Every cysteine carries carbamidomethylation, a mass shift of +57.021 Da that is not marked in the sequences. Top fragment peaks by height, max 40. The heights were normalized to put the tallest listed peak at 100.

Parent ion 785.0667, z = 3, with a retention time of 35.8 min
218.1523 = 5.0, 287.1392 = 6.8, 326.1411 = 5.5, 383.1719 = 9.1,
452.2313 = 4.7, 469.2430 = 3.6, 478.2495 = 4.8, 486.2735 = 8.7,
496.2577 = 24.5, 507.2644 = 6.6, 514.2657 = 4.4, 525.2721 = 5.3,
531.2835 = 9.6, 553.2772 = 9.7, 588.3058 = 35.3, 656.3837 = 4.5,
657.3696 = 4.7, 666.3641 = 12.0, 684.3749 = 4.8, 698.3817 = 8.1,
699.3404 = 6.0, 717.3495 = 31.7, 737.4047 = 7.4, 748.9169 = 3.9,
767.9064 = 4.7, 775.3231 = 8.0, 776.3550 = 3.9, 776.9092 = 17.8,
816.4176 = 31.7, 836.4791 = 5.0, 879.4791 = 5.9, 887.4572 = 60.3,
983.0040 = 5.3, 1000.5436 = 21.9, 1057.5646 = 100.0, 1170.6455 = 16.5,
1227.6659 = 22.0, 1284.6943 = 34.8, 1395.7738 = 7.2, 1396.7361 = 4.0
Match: EVCPANWTPDSPTIKPSPAASK
How sure: 0.30
Ion assignments:
- y7, 657.37
- y14, 1395.77
- y14(2+), 698.38
- y19(2+), 983.00

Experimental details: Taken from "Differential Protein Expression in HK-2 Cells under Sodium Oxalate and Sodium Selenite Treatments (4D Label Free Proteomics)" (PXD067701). Sample origin: Homo sapiens. Sample conditions: strain: HK-2; material: cells; treatment: sodium oxalate. The protease here was trypsin. How were the spectra acquired? On Q Exactive, using HCD.